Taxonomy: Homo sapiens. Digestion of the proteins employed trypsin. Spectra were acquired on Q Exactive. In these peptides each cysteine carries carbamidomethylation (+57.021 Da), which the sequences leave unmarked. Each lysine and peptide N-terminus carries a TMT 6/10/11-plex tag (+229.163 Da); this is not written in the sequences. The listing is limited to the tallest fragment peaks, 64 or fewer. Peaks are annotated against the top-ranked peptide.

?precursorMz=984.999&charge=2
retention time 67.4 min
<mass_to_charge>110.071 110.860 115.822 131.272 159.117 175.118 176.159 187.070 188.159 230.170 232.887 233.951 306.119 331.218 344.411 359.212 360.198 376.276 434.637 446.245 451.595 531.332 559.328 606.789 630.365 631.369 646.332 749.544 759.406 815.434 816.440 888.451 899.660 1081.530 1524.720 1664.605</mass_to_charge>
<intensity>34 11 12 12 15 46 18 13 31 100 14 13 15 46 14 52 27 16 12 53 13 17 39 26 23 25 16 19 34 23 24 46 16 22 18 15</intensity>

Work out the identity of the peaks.
175.118	y1
360.198	y3
815.434	y8
1081.530	y10
359.212	b1
446.245	b2
559.328	b3
630.365	b4
759.406	b5
888.451	b6
331.218	a1
531.332	a3
187.070	int(EG)
110.071	immonium H
230.170	cleaved tag
816.440	y8+i

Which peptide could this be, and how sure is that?
* ESLAEEHEGLVGEGQR (99%)